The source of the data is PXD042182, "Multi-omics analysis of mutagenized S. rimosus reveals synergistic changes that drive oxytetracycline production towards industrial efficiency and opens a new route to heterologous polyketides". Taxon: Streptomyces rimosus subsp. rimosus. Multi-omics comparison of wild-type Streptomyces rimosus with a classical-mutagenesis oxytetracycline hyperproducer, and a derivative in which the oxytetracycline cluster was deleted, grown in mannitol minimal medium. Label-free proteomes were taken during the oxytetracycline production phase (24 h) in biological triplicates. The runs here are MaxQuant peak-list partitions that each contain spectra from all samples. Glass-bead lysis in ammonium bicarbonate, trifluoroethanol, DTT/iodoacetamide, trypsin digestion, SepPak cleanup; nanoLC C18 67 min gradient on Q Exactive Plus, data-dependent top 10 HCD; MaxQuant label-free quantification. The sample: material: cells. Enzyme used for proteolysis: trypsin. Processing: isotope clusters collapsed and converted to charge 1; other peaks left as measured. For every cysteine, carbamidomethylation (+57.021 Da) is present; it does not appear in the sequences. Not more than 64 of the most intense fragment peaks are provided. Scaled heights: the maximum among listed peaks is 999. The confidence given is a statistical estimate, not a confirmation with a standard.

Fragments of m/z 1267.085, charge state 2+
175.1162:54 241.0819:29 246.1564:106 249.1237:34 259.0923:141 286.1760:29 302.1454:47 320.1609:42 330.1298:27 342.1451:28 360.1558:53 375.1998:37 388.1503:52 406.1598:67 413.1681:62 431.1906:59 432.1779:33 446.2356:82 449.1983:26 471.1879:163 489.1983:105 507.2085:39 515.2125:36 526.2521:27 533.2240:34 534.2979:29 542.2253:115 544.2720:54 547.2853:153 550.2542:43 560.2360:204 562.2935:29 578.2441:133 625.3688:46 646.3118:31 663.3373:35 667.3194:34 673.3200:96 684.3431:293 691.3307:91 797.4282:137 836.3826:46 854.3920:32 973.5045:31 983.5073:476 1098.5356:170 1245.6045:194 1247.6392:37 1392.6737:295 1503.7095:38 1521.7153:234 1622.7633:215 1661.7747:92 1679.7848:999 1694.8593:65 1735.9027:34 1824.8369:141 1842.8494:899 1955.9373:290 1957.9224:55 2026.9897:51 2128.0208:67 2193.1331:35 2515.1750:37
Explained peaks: 241.0819 = b2-H2O | 246.1564 = y2 | 249.1237 = internal FT | 259.0923 = b2 | 286.1760 = internal TAL | 320.1609 = internal FTA | 375.1998 = y3 | 388.1503 = b3-H2O | 406.1598 = b3 | 446.2356 = y4 | 489.1983 = b4-H2O | 507.2085 = b4 | 547.2853 = y5 | 550.2542 = a5 | 560.2360 = b5-H2O | 578.2441 = b5 | 663.3373 = a6 | 667.3194 = y6-NH3 | 673.3200 = b6-H2O | 684.3431 = y6 | 691.3307 = b6 | 797.4282 = y7 | 836.3826 = b7-H2O | 854.3920 = b7 | 983.5073 = y8 | 1098.5356 = y9 | 1245.6045 = y10 | 1392.6737 = y11 | 1503.7095 = y12-H2O | 1521.7153 = y12 | 1622.7633 = y13 | 1661.7747 = y14-H2O | 1679.7848 = y14 | 1824.8369 = y15-H2O | 1842.8494 = y15 | 1955.9373 = y16 | 2128.0208 = y18
Proposed peptide: EEFTALYGTEFFDWLHTAEAR
ID confidence: 99%
Modifications: none | Calculated mass: 2532.1598 Da | Explained intensity: 83% | Bonds covered: 18 of 20 | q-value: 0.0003 | Species: Streptomyces rimosus | Measured neutral mass: 2532.155 Da | Order not shown by the fragments: A20-R21